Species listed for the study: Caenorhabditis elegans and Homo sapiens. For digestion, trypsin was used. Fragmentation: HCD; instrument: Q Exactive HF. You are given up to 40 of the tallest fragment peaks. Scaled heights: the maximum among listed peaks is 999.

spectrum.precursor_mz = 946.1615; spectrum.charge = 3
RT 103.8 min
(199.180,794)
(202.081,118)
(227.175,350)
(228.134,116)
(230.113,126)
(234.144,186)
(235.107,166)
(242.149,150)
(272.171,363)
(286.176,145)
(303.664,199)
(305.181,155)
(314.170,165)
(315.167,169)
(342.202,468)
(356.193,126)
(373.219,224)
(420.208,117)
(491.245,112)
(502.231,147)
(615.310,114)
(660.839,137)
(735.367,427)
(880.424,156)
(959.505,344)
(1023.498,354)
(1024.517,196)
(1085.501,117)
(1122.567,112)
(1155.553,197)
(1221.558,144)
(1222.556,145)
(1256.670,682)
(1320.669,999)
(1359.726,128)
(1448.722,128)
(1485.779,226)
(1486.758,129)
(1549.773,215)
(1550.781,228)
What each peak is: 272.171 y2 +PR, 373.219 y3 +T, 1023.498 y8, 1122.567 y9 +V, 1320.669 y11 +PT, 660.839 y11++, 1448.722 y12 +Q, 1549.773 y13 +T, 227.175 b2 +LL, 342.202 b3 +D, 356.193 y3-NH3, 959.505 y8-CH4SO, 1256.670 y11-CH4SO, 1485.779 y13-CH4SO, 615.310 b6-H2O, 199.180 a2, 202.081 internal SN, 228.134 internal NL, 230.113 internal TQ, 242.149 internal LQ, 315.167 internal LSN, 502.231 internal PTVGM(ox), 1550.781 y13 M+1
Suggested sequence: LLDFGSLSNLQVTQPTVGM(ox)NFK(cam)TPR (35%)